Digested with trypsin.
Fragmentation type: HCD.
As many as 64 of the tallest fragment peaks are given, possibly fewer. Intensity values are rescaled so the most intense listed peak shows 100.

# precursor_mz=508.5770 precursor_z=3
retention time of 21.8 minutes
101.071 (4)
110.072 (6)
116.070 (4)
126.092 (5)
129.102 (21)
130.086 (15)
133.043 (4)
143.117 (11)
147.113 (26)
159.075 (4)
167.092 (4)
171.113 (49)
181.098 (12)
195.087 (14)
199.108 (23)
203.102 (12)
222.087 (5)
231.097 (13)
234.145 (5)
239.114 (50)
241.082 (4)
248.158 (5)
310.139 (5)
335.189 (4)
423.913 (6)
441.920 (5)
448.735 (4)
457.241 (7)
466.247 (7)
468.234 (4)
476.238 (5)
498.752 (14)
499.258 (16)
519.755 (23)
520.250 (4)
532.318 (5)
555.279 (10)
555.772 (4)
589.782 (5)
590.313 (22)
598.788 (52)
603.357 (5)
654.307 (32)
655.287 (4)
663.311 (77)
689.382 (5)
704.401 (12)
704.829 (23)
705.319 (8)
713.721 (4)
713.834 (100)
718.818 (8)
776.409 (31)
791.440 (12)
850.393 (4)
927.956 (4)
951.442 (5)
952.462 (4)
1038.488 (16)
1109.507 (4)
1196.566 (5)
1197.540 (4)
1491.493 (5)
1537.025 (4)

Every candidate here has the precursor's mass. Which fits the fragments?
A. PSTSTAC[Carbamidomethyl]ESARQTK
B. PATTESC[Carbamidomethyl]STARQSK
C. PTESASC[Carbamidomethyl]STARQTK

The answer is PTESASC[Carbamidomethyl]STARQTK, option C.

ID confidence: 0.99
Peak identities: Q immonium at 101.071 | y2-NH3++ at 116.070 | y1-H2O+ at 129.102 | y1-NH3+ at 130.086 | C(cam) immonium at 133.043 | y1+ at 147.113 | int SA at 159.075 | a2+ at 171.113 | b2-H2O+ at 181.098 | b2+ at 199.108 | int TE-CO at 203.102 | int TE at 231.097 | y2+ at 248.158 | b3-H2O+ at 310.139 | y8++ at 476.238 | y9++ at 519.755 | y4+ at 532.318 | y10++ at 555.279 | y11-H2O++ at 589.782 | y11++ at 598.788 | y5+ at 603.357 | y12-H2O++ at 654.307 | y12++ at 663.311 | y6+ at 704.401 | y13-H2O++ at 704.829 | y13-NH3++ at 705.319 | y13++ at 713.834 | y7+ at 791.440 | y9+ at 1038.488 | y11+ at 1196.566